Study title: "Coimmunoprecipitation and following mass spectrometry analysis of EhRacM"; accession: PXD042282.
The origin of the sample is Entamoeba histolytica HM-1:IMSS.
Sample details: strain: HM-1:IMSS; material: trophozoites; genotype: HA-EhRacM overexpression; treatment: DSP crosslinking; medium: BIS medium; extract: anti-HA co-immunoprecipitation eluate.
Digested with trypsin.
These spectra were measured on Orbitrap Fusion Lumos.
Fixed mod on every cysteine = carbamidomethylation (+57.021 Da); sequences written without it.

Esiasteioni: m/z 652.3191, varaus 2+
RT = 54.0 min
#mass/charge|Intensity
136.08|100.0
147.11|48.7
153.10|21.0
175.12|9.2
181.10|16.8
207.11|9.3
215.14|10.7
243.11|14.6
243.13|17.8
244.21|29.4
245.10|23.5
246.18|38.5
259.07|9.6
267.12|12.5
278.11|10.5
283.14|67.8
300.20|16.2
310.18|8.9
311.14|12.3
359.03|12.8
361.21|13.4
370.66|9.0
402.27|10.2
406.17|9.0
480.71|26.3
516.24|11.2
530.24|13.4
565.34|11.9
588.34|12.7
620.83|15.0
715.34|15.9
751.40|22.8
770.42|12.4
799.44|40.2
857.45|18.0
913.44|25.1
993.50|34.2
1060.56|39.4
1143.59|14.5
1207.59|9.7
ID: FYNQYNIDVK (confident, 99%)
Modified residues: none | Elemental formula: C61H86N14O18 | Monoisotopic mass: 1302.6245 Da | Mass error: -0.6 ppm | Backbone bonds with an ion: 6 of 9 | Neutral mass: 1302.624 Da | Order taken from the database: F1-Y2, N3-Q4, N6-I7
Peak assignments: y1 = 147.11, y2 = 246.18, y3 = 361.21, y5 = 588.34, y6 = 751.40, y8 = 993.50, b2 = 311.14, a2 = 283.14, NQ internal = 243.11, YN internal = 278.11, YNQ internal = 406.17, immonium Y = 136.08